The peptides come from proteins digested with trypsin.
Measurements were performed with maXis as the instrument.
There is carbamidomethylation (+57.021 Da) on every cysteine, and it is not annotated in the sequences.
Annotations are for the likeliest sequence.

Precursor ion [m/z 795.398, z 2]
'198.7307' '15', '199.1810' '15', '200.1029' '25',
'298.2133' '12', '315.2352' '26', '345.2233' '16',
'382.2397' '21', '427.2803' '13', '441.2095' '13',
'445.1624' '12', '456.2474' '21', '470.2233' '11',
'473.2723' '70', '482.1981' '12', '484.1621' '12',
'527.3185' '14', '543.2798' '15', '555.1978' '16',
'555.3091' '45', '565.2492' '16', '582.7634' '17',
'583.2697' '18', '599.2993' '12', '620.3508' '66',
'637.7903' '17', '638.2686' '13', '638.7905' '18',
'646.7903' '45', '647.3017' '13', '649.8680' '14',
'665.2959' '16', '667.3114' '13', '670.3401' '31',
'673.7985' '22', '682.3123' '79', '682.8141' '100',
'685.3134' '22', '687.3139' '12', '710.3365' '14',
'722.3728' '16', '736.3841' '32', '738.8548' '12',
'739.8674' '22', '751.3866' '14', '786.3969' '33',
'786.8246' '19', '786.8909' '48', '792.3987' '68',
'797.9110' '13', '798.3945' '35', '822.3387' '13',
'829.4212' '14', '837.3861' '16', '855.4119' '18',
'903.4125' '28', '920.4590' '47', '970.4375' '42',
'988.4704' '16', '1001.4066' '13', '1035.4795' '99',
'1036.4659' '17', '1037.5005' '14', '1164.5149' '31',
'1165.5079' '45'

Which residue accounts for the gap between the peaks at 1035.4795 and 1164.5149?
Gap 129.0354: glutamate (E), residue mass 129.0426.

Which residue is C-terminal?
Arginine, R.

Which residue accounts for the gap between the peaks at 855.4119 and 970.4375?
The interval measures 115.0256 and matches aspartate (D), residue mass 115.0269.

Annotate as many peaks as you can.
y3: 345.22
y4: 473.27
y5: 620.35
y7: 792.40
y8: 920.46
y9: 1035.48
y10: 1164.51
y10²⁺: 582.76
y11²⁺: 646.79
y12²⁺: 682.31
y13²⁺: 738.85
b3: 298.21
b5: 555.31
b6: 670.34
b7: 798.39
b8: 855.41
b9: 970.44
y4-NH3: 456.25
y8-NH3: 903.41
y11-H2O²⁺: 637.79
y11-NH3²⁺: 638.27
y12-NH3²⁺: 673.80
a2: 199.18
a5: 527.32
p-H2O²⁺: 786.40
p-NH3²⁺: 786.89
internal AQ: 200.10
y10²⁺ isotope: 583.27
y12²⁺ isotope: 682.81

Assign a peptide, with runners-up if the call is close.
LLAQEDQGDFQGLR
Certainty: 99%

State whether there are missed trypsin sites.
No missed sites.

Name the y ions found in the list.
y3, y4, y5, y7, y8, y9, y10, y11, y12 and y13.